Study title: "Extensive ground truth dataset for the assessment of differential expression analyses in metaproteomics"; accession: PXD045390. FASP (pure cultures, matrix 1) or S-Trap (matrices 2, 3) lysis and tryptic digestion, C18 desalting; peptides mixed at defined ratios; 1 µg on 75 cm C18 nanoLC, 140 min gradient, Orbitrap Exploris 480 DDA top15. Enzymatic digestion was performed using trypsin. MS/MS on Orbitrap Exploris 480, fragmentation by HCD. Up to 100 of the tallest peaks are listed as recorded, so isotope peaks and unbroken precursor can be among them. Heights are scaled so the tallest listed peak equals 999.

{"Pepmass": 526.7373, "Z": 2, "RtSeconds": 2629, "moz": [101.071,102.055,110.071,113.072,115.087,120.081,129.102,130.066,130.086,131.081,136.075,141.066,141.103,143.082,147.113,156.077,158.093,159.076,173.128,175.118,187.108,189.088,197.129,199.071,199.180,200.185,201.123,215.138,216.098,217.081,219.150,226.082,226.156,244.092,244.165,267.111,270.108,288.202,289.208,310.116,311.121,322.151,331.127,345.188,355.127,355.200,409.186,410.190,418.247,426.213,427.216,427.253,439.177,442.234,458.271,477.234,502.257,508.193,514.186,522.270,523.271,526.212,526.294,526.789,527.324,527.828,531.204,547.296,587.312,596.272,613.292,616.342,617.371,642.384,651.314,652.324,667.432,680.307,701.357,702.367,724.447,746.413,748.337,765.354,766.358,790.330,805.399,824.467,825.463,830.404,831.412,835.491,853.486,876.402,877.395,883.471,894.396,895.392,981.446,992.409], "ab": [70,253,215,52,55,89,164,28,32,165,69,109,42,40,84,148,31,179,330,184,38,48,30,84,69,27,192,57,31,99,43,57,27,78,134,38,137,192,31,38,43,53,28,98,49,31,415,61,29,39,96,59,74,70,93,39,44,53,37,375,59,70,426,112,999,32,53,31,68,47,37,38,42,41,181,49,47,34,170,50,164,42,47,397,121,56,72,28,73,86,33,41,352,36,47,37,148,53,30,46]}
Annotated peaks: y1 at 175.118 | y2 at 322.151 | y3 at 409.186 | y4 at 522.270 | y5 at 651.314 | y6 at 765.354 | y7 at 894.396 | b2 at 159.076 | b5 at 531.204 | y1-NH3 at 158.093 | y3-CH4SO at 345.188 | y4-CH4SO at 458.271 | y5-CH4SO at 587.312 | y6-CH4SO at 701.357 | y7-CH4SO at 830.404 | b2-H2O at 141.066 | b3-H2O at 270.108 | a2 at 131.081 | Imm-E at 102.055 | y3 13C at 410.190 | y4 13C at 523.271 | y6-CH4SO 13C at 702.367 | y6 13C at 766.358 | y7-CH4SO 13C at 831.412 | y7 13C at 895.392
Putative IDs:
1) ASENELSM[Oxidation]R, 0.99
Modifications: oxidation on M8
Chemical formula: C40H69N13O18S
Theoretical neutral mass: 1051.4604 Da
Cleavages seen: 7 of 8
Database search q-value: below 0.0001
Protein: Large ribosomal subunit protein bL28 (rpmB, A0A1B1CCD1)
Taxon: Rhizobium leguminosarum